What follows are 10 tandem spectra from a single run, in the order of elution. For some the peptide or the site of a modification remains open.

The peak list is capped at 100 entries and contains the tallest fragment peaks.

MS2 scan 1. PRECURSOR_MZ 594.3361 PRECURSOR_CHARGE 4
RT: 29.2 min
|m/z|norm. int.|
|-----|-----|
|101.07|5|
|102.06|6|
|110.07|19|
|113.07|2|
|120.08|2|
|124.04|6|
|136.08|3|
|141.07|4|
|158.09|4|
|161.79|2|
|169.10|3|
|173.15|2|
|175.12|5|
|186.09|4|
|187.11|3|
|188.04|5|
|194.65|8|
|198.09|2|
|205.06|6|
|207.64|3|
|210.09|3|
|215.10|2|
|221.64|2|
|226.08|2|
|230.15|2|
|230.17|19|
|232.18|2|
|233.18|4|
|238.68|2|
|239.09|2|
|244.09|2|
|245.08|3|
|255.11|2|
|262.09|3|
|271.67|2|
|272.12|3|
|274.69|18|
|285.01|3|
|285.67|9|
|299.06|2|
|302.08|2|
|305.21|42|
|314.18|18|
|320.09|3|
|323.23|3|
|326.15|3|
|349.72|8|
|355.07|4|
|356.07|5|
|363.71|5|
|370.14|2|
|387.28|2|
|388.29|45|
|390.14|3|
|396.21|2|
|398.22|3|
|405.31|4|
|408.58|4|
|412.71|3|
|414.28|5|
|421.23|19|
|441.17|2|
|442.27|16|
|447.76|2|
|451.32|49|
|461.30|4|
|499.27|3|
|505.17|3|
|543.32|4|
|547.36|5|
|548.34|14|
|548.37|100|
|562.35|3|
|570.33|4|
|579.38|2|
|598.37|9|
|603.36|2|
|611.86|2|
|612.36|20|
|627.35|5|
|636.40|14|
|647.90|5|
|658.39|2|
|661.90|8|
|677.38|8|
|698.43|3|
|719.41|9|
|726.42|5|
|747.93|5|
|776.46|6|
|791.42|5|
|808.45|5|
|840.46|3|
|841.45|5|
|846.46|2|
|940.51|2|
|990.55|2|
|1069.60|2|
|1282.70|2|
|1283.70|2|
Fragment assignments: y1 +K(tmtpro) (451.32), y2 +P (548.37), y2²⁺ (274.69), b2 +K(tmtpro)D (548.34), b3 +E (677.38), b4 +N (791.42), b4²⁺ (396.21), b5²⁺ +K(tmtpro) (612.36), b5³⁺ (408.58), b6²⁺ +V (661.90), b7²⁺ +D (719.41), b8²⁺ +G (747.93), b5-H2O²⁺ (603.36), a1 (405.31), VDG internal (272.12), DGM(ox) internal (320.09), GM(ox)NA internal (390.14), immonium E (102.06), tag ion (305.21)
Best match: K(tmtpro)DENK(tmtpro)VDGM(ox)NAPK(tmtpro), probability 0.85 / (tmtpro)-KDENK(tmtpro)VDGM(ox)NAPK(tmtpro), probability 0.05
Mass error: +0.4 ppm
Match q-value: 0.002
Protein: Eukaryotic translation initiation factor 4B (EIF4B, P23588)

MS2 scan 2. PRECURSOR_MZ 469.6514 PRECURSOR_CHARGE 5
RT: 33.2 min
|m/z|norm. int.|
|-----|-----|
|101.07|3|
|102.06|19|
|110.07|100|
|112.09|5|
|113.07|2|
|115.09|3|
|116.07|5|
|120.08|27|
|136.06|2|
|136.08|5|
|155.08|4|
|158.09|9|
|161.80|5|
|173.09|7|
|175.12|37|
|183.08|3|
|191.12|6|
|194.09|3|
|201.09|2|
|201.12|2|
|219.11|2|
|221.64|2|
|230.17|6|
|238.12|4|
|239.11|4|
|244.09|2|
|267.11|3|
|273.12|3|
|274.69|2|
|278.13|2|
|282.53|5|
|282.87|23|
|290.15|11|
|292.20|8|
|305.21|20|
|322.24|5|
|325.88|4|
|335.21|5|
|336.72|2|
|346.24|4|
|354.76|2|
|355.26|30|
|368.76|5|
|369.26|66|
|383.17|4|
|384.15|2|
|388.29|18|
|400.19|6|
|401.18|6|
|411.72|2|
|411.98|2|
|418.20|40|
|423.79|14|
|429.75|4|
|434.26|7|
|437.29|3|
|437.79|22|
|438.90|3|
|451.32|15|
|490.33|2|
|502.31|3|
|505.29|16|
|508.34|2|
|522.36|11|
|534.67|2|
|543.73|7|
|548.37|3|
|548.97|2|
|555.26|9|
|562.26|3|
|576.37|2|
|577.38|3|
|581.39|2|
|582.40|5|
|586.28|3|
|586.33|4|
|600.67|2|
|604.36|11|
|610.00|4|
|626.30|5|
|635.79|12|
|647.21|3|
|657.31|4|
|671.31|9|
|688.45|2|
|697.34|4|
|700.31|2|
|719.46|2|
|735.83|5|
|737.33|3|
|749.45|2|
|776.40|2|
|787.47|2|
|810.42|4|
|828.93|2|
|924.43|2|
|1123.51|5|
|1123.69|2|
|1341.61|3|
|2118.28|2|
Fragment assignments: y1 +R (175.12), y2 +D (290.15), y3 +Q (418.20), y4 +H (555.26), y4²⁺ (278.13), y5 +A (626.30), y6 +A (697.34), y7 +L (810.42), y10 +ES(-h2o)D (1123.51), y10²⁺ (562.26), y11²⁺ +F (635.79), y12 +A (1341.61), y12²⁺ (671.31), y13²⁺ +E (735.83), b1²⁺ +(tmtpro)-K(tmtpro) (369.26), b2²⁺ +H (437.79), b2³⁺ (292.20), b3²⁺ +E (502.31), b3³⁺ (335.21), y1-NH3 (158.09), y2-NH3 (273.12), y3-H2O (400.19), y3-NH3 (401.18), EA-CO internal (173.09), EA-H2O internal (183.08), AF-CO internal (191.12), EA internal (201.09), AF internal (219.11), HE-CO internal (239.11), QD internal (244.09), HE internal (267.11), immonium Q (101.07), immonium E (102.06), immonium H (110.07), immonium R-NH3 (112.09), immonium F (120.08), tag ion (305.21)
Best match: (tmtpro)-K(tmtpro)HEAFES(-h2o)DLAAHQDR, probability 0.50 / (tmtpro)-K(tmtpro)HEAFESD(-h2o)LAAHQDR, probability 0.35

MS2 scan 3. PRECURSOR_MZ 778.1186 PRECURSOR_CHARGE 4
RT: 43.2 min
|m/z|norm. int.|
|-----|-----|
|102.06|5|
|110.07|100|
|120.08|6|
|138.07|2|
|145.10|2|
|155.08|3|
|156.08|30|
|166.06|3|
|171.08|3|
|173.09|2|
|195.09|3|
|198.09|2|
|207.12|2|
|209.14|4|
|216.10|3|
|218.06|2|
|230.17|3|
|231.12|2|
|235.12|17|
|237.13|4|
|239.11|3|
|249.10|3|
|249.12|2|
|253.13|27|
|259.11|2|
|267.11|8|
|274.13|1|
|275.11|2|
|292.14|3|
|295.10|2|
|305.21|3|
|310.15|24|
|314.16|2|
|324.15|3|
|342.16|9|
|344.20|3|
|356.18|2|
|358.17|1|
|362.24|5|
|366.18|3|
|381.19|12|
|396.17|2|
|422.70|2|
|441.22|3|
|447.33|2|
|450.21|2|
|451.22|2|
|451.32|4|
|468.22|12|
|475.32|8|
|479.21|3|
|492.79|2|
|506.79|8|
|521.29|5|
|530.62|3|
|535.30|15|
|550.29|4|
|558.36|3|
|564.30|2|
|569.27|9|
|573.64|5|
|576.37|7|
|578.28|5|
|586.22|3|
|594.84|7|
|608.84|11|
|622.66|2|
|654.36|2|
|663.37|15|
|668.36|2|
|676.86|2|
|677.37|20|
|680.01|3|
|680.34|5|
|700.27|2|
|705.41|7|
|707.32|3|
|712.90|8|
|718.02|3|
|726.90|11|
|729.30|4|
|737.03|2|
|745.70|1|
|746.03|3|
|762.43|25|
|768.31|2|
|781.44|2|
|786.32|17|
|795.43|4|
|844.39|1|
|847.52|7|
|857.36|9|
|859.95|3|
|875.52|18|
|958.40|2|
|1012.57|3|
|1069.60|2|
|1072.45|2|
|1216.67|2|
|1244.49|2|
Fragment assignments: y1 +H (156.08), y2 +P (253.13), y3 +G (310.15), y4 +A (381.19), y5 +S (468.22), y6 +T (569.27), y7 +C(cam) (729.30), y8 +G (786.32), y9 +A (857.36), y10 +T (958.40), y11 +N (1072.45), y13 +GD (1244.49), b1 +(tmtpro)-G (362.24), b2 +L (475.32), b3 +T (576.37), b4 +E (705.41), b5 +G (762.43), b6 +L (875.52), b7 +H (1012.57), b7²⁺ (506.79), b8 +G (1069.60), b8²⁺ (535.30), b9 +F (1216.67), b9²⁺ (608.84), b10²⁺ +H (677.37), b11²⁺ +V (726.90), b12²⁺ +H (795.43), b12³⁺ (530.62), b13²⁺ +E (859.95), b13³⁺ (573.64), b14³⁺ +F (622.66), b16³⁺ +GD (680.01), b17³⁺ +N (718.02), y1-H2O (138.07), y2-H2O (235.12), y3-H2O (292.14), y5-H2O (450.21), y8-H2O (768.31), b3-H2O (558.36), b10-H2O²⁺ (668.36), a2 (447.33), a6 (847.52), TA-CO internal (145.10), GP internal (155.08), TA internal (173.09), HG internal (195.09), NT-H2O internal (198.09), HV-CO internal (209.14), NT internal (216.10), GC(cam) internal (218.06), HV internal (237.13), HE-CO internal (239.11), HE-H2O internal (249.10), HE internal (267.11), HGF internal (342.16), VHE internal (366.18), GFHV internal (441.22), HGFH internal (479.21), immonium E (102.06), immonium H (110.07), immonium F (120.08), tag ion (305.21), b16³⁺ M+1 (680.34)
Best match: (tmtpro)-GLTEGLHGFHVHEFGDNTAGC(cam)TSAGPH, probability 0.99
Mass error: +0.7 ppm
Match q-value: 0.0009
Protein: Superoxide dismutase [Cu-Zn] (SOD1, P00441)

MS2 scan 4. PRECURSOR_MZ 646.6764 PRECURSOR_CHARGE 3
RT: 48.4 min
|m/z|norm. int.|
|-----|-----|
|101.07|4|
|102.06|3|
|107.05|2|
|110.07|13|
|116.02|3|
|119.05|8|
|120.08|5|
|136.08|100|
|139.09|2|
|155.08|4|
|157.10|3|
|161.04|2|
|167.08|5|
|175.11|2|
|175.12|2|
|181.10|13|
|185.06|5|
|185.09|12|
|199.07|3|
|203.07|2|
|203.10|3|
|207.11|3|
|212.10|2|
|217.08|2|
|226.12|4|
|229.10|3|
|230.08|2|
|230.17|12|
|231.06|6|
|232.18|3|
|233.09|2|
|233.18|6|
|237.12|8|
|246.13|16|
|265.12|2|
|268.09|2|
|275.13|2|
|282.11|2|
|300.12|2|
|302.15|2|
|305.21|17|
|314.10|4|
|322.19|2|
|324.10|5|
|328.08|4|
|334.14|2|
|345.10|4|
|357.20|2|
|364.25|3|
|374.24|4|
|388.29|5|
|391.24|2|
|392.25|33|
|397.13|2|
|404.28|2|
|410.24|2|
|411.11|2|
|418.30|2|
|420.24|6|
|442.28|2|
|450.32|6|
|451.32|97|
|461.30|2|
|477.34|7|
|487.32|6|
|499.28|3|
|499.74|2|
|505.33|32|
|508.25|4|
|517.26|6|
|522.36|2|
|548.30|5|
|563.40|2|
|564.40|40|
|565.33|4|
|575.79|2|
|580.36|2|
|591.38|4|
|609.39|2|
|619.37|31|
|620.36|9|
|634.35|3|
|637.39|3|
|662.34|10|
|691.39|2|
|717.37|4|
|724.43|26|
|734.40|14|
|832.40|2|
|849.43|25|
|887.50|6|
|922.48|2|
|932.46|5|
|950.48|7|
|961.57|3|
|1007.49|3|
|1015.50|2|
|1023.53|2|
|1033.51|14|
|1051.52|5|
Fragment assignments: y1 +K(tmtpro) (451.32), y2 +I (564.40), y3 +C(cam) (724.43), y4 +Y (887.50), b1 +(tmtpro)-S (392.25), b2 +I (505.33), b3 +N (619.37), b4 +N(deam) (734.40), b5 +D (849.43), b6 +T (950.48), b7 +T (1051.52), b2-H2O (487.32), b4-NH3 (717.37), b5-NH3 (832.40), b6-H2O (932.46), b7-H2O (1033.51), a1 (364.25), a2 (477.34), a3 (591.38), a6 (922.48), a7 (1023.53), TT-CO internal (175.11), TT-H2O internal (185.09), DT-H2O internal (199.07), N(deam)D-CO internal (203.07), TT internal (203.10), DT internal (217.08), NN(deam) internal (230.08), N(deam)D internal (231.06), TY-CO internal (237.12), TY internal (265.12), YC(cam) internal (324.10), NN(deam)D internal (345.10), immonium Y (136.08), tag ion (305.21)
Best match: (tmtpro)-SINN(deam)DTTYC(cam)IK(tmtpro), probability 0.85 / (tmtpro)-SIN(deam)NDTTYC(cam)IK(tmtpro), probability 0.10
Mass error: +0.6 ppm
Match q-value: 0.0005
Protein: Endoribonuclease LACTB2 (LACTB2, Q53H82)

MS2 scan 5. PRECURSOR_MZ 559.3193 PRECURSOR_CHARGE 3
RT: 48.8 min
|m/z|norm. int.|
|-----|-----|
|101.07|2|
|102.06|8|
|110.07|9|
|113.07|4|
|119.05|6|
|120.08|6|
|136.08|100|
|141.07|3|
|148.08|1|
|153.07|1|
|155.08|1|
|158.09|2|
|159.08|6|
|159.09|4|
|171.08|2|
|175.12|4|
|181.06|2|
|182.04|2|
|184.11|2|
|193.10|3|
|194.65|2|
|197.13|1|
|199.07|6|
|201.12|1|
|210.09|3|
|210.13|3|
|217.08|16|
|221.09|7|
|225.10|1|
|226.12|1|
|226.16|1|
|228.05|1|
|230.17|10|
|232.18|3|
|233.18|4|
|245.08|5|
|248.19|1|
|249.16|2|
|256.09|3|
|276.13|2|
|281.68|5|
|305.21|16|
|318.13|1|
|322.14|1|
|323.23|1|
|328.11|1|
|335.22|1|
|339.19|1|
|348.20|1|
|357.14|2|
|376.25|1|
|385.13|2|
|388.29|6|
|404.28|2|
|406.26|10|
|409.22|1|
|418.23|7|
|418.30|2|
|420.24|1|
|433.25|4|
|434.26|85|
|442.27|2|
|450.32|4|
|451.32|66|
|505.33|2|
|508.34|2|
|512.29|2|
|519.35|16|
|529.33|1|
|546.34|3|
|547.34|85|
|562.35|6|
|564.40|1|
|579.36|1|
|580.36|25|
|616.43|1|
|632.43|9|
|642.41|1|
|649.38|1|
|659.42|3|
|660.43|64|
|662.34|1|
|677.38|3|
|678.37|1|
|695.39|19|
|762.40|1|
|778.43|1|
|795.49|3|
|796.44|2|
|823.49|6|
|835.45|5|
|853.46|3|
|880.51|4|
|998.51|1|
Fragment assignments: y1 +K(tmtpro) (451.32), y1²⁺ (226.16), y2 +E (580.36), y3 +N(deam) (695.39), y3²⁺ (348.20), y4 +T (796.44), y5 +G (853.46), b1 +(tmtpro)-E (434.26), b2 +I (547.34), b3 +L (660.43), b4 +Y (823.49), b5 +G (880.51), y2-H2O (562.35), y2-H2O²⁺ (281.68), y3-H2O (677.38), y3-NH3 (678.37), y3-H2O²⁺ (339.19), y4-H2O (778.43), y5-H2O (835.45), y5-H2O²⁺ (418.23), y6-H2O (998.51), b2-H2O (529.33), b3-H2O (642.41), a1 (406.26), a2 (519.35), a3 (632.43), a4 (795.49), GT-H2O internal (141.07), GT internal (159.08), YG-CO internal (193.10), TN(deam)-H2O internal (199.07), TN(deam) internal (217.08), YG internal (221.09), N(deam)E internal (245.08), YGT internal (322.14), immonium E (102.06), immonium Y (136.08), tag ion (305.21)
Best match: (tmtpro)-EILYGTN(deam)EK(tmtpro), probability 0.99
Mass error: +2.1 ppm
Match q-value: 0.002
Protein: Calcium-binding protein 39 (CAB39, Q9Y376)

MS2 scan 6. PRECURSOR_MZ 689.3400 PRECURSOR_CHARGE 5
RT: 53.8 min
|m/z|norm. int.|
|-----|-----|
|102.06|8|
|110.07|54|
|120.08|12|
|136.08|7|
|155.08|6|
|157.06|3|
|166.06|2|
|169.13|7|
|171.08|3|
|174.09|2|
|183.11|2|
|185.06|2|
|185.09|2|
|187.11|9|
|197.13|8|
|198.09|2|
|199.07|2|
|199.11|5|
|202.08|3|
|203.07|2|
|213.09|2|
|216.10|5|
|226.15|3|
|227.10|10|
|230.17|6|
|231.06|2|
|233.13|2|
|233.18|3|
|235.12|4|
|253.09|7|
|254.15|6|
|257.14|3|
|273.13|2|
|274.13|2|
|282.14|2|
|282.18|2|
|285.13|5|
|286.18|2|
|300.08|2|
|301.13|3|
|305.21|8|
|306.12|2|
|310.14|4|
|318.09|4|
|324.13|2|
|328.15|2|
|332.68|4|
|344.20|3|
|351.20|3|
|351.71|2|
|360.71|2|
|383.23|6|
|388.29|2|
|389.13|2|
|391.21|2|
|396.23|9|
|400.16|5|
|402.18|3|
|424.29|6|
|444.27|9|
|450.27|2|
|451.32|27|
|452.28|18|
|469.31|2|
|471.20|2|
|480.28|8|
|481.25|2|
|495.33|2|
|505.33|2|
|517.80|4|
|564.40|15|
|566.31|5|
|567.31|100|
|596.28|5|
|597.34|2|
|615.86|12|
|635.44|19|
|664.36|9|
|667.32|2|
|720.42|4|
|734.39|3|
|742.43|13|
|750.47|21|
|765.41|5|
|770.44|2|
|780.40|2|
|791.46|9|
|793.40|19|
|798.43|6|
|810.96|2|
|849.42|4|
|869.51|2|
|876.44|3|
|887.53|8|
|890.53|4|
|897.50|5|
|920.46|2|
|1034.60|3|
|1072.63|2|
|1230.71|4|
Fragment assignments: y1 +K(tmtpro) (451.32), y2 +L (564.40), y3 +A (635.44), y4 +D (750.47), y5 +H (887.53), y5²⁺ (444.27), y6 +F (1034.60), y6²⁺ (517.80), y8 +PV (1230.71), y8²⁺ (615.86), y11²⁺ +PGV (742.43), y12²⁺ +H (810.96), b1 +(tmtpro)-F (452.28), b2 +D (567.31), b3 +P (664.36), b4 +E (793.40), y5-H2O (869.51), b5-H2O (876.44), a1 (424.29), a4 (765.41), PG internal (155.08), VP-CO internal (169.13), NS-CO internal (174.09), SD-H2O internal (185.06), DP-CO internal (185.09), VP internal (197.13), TN-H2O internal (198.09), PE-CO internal (199.11), NS internal (202.08), SD internal (203.07), DP internal (213.09), TN internal (216.10), PE internal (227.10), DD internal (231.06), HP internal (235.12), HD internal (253.09), PGV internal (254.15), FH-CO internal (257.14), YH-CO internal (273.13), FH internal (285.13), SDD-H2O internal (300.08), YH internal (301.13), PET-H2O internal (310.14), SDD internal (318.09), HDA internal (324.13), PET internal (328.15), PVF internal (344.20), PGVP internal (351.20), SDDA internal (389.13), HPGV internal (391.21), FHD internal (400.16), TYH internal (402.18), PGVPV internal (450.27), FHDA internal (471.20), PVFH internal (481.25), PVFHD internal (596.28), PGVPVF internal (597.34), PVFHDA internal (667.32), immonium E (102.06), immonium H (110.07), immonium F (120.08), immonium Y (136.08), tag ion (305.21)
Best match: (tmtpro)-FDPETNSDDAC(cam)TYHPGVPVFHDALK(tmtpro) selected as M+2, probability 0.95
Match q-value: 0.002
Protein: Cysteine and histidine-rich domain-containing protein 1 (CHORDC1, Q9UHD1)

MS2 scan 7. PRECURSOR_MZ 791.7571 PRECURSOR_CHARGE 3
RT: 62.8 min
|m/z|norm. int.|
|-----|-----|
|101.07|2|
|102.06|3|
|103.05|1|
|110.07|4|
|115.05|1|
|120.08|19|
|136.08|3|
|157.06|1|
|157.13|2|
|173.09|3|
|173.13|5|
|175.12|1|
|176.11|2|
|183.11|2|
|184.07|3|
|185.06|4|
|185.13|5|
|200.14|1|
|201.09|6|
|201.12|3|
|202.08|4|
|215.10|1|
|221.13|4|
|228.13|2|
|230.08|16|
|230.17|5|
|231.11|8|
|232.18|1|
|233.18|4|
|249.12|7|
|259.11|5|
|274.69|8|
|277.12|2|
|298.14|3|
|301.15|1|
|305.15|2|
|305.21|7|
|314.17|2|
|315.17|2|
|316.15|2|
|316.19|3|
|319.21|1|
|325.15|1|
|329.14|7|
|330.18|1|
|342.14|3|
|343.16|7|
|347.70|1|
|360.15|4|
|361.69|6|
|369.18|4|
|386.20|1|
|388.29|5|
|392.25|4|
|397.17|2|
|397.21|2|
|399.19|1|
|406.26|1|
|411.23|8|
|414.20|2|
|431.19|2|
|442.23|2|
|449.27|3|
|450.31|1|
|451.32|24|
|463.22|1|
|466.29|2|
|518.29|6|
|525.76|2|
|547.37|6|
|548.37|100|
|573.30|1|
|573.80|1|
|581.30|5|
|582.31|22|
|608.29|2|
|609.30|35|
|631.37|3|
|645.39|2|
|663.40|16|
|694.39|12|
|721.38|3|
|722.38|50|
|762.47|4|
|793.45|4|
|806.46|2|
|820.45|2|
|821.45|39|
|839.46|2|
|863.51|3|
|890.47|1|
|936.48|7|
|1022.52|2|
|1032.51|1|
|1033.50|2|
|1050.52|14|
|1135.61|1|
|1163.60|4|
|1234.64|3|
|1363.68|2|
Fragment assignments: y1 +K(tmtpro) (451.32), y2 +P (548.37), y2²⁺ (274.69), y3 +D (663.40), y4 +V (762.47), y5 +T (863.51), b1 +(tmtpro)-S (392.25), b2 +G (449.27), b3 +C(cam) (609.30), b4 +I (722.38), b5 +V (821.45), b6 +N(deam) (936.48), b7 +N (1050.52), b8 +L (1163.60), b9 +A (1234.64), b10 +E (1363.68), y3-H2O (645.39), b7-H2O (1032.51), b7-NH3 (1033.50), a3 (581.30), a4 (694.39), a5 (793.45), a7 (1022.52), a8 (1135.61), LA-CO internal (157.13), AE-CO internal (173.09), TV-CO internal (173.13), TV-H2O internal (183.11), LA internal (185.13), NL-CO internal (200.14), AE internal (201.09), TV internal (201.12), N(deam)N-CO internal (202.08), VN(deam) internal (215.10), FT-CO internal (221.13), NL internal (228.13), N(deam)N internal (230.08), FT-H2O internal (231.11), FT internal (249.12), EF-H2O internal (259.11), EF internal (277.12), TVD-H2O internal (298.14), LAE internal (314.17), TVD internal (316.15), VN(deam)N internal (329.14), N(deam)NL internal (343.16), N(deam)NLA internal (414.20), IVN(deam)N internal (442.23), FTVD internal (463.22), immonium E (102.06), immonium F (120.08), tag ion (305.21)
Best match: (tmtpro)-SGC(cam)IVN(deam)NLAEFTVDPK(tmtpro), probability 0.95
Mass error: -2.0 ppm
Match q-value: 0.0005
Protein: Filamin-B (FLNB, O75369)

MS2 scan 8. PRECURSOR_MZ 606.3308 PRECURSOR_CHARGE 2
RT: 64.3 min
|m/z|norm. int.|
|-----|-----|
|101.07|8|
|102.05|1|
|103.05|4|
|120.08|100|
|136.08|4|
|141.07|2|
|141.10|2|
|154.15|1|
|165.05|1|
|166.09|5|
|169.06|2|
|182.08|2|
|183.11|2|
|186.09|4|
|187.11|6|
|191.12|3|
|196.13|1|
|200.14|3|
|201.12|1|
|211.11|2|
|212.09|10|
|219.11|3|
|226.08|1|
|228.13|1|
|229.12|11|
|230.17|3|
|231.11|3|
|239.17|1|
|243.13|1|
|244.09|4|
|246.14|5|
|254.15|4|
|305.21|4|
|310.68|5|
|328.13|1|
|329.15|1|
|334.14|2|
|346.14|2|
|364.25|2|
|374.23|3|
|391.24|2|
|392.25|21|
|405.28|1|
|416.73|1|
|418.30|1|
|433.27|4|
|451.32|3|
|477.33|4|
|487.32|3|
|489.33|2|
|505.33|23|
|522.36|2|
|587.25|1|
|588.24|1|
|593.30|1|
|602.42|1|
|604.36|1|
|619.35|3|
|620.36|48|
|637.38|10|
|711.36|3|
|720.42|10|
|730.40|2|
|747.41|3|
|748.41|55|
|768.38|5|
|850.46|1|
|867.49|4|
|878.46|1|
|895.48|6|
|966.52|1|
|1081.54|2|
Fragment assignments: y2 +NL (246.14), b1 +(tmtpro)-S (392.25), b2 +I (505.33), b3 +D (620.36), b4 +Q (748.41), b5 +F (895.48), b6 +A (966.52), y2-H2O (228.13), y2-NH3 (229.12), b2-H2O (487.32), b4-H2O (730.40), b5-NH3 (878.46), a1 (364.25), a2 (477.33), a4 (720.42), a5 (867.49), AN internal (186.09), FA-CO internal (191.12), FA internal (219.11), DQ internal (244.09), immonium Q (101.07), immonium F (120.08), tag ion (305.21)
Best match: (tmtpro)-SIDQFANL, probability 0.99
Mass error: -4.0 ppm
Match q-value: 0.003
Protein: U6 snRNA-associated Sm-like protein LSm1 (LSM1, O15116)

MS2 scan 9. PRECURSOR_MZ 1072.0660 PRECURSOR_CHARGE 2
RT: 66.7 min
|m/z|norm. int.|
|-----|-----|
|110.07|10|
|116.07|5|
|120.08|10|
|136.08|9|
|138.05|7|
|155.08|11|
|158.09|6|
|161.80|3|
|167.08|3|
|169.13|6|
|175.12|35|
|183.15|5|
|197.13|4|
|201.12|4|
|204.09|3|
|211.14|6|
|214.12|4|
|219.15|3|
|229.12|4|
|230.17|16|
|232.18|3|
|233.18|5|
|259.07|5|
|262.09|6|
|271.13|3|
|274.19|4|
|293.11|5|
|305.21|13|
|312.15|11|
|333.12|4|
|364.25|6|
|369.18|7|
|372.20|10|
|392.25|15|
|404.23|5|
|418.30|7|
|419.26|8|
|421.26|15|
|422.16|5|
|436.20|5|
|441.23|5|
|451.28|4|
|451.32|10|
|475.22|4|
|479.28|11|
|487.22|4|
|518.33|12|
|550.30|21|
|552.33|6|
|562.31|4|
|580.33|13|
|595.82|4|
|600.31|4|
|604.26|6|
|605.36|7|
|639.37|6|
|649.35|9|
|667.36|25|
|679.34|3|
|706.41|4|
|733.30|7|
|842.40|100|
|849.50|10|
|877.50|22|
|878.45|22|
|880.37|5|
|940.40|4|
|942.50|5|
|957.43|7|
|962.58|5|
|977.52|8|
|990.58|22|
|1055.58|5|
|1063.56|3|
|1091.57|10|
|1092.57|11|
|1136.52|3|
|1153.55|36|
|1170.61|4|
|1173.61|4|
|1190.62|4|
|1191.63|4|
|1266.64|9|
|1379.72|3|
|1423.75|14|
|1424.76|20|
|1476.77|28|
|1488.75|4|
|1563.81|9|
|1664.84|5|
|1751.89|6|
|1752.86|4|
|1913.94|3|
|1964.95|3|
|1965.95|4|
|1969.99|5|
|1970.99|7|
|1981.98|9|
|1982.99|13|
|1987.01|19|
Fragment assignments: y1 +R (175.12), y2 +V (274.19), y3 +F (421.26), y4 +E (550.30), y5 +E (679.34), y6 +Y (842.40), y7 +D (957.43), y9 +PV (1153.55), y10 +L (1266.64), y11 +L (1379.72), y12 +P (1476.77), y13 +S (1563.81), y14 +T (1664.84), y15 +S (1751.89), b1 +(tmtpro)-S (392.25), b2 +S (479.28), b3 +T (580.33), b4 +S (667.36), b6 +PL (877.50), b7 +L (990.58), y1-NH3 (158.09), y3-NH3 (404.23), y7-NH3 (940.40), y9-NH3 (1136.52), b3-H2O (562.31), b4-H2O (649.35), a1 (364.25), a2 (451.28), a3 (552.33), a4 (639.37), a6 (849.50), a7 (962.58), precursor-NH3²⁺ (1063.56), PV-CO internal (169.13), PL-CO internal (183.15), PV internal (197.13), PL internal (211.14), YE internal (293.11), PVD internal (312.15), YEE internal (422.16), PVDY internal (475.22), PVDYE internal (604.26), PVDYEE internal (733.30), immonium F (120.08), immonium Y (136.08), tag ion (305.21)
Best match: (tmtpro)-SSTSPLLPVDYEEFVR, probability 0.99
Mass error: +0.2 ppm
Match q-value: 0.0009
Protein: Glycogen [starch] synthase, muscle (GYS1, P13807)

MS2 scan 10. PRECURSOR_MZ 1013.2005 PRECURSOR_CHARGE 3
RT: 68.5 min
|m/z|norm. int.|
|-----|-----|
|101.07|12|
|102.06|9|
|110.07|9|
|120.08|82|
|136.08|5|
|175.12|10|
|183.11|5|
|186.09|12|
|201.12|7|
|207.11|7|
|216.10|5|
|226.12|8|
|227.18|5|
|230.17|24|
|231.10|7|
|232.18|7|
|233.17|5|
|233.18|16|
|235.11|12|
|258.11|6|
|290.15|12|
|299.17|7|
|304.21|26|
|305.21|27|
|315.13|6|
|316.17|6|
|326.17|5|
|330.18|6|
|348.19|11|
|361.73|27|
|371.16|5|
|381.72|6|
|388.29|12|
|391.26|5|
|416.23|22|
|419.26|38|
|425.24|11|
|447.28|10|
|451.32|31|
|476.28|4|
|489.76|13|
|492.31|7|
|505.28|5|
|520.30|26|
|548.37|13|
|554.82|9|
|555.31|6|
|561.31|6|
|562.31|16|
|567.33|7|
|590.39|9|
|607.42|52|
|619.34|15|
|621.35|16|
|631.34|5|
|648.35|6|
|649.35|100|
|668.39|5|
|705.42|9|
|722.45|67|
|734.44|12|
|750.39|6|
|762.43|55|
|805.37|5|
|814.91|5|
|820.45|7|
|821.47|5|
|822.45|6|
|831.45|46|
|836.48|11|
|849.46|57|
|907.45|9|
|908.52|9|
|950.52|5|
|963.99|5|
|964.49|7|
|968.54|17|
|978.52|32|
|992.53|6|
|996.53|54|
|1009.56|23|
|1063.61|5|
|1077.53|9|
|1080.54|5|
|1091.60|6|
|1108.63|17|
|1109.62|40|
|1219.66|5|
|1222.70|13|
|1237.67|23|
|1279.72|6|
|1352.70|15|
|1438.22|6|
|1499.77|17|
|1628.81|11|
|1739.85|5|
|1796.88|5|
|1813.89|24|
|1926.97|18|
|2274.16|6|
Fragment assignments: y1 +K(tmtpro) (451.32), y2 +R (607.42), y2²⁺ (304.21), y3 +D (722.45), y3²⁺ (361.73), y5 +AD (908.52), y6 +T (1009.56), y6²⁺ (505.28), y7 +V (1108.63), y7²⁺ (554.82), y8 +E (1237.67), y8²⁺ (619.34), y9 +D (1352.70), y10 +F (1499.77), y10²⁺ (750.39), y11 +E (1628.81), y11²⁺ (814.91), y13 +GQ (1813.89), y13²⁺ (907.45), y14 +L (1926.97), y14²⁺ (963.99), y17 +SFI (2274.16), b1 +(tmtpro)-N (419.26), b2 +T (520.30), b3 +E (649.35), b4 +I (762.43), b5 +S (849.46), b6 +F (996.53), b7 +I (1109.62), b8 +L (1222.70), b9 +G (1279.72), y2-NH3 (590.39), y3-NH3 (705.42), y4-NH3 (820.45), y6-NH3 (992.53), y8-H2O (1219.66), y12-NH3 (1739.85), b3-H2O (631.34), b5-H2O (831.45), b6-H2O (978.52), b7-H2O (1091.60), a1 (391.26), a2 (492.31), a3 (621.35), a4 (734.44), a5 (821.47), a6 (968.54), IS-H2O internal (183.11), GQ internal (186.09), IS internal (201.12), SF-CO internal (207.11), IL internal (227.18), TE internal (231.10), SF internal (235.11), QE internal (258.11), LGQ internal (299.17), GQE internal (315.13), ISF-H2O internal (330.18), ISF internal (348.19), immonium Q (101.07), immonium E (102.06), immonium F (120.08), tag ion (305.21), y14²⁺ M+1 (964.49)
Best match: (tmtpro)-NTEISFILGQEFDEVTADDRK(tmtpro) selected as M+2, probability 0.99
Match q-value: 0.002
Protein: Fatty acid-binding protein, adipocyte (FABP4, P15090)

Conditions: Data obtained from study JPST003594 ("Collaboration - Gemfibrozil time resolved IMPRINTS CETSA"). Sample: Homo sapiens. Time-resolved IMPRINTS-CETSA (thermal shift proteomics) study of PC3 prostate cancer cells treated with 1 mM gemfibrozil, to find proteins whose thermal stability changes over time after treatment. DMSO control and four treatment times (30 min, 2 h, 6 h, 12 h) in three biological replicates were TMT16-multiplexed per heating temperature and fractionated before LC-MS. Recorded for this sample: strain: PC3; fraction: 8. Protease used: trypsin. The spectra come from Q Exactive, and fragmentation was by HCD.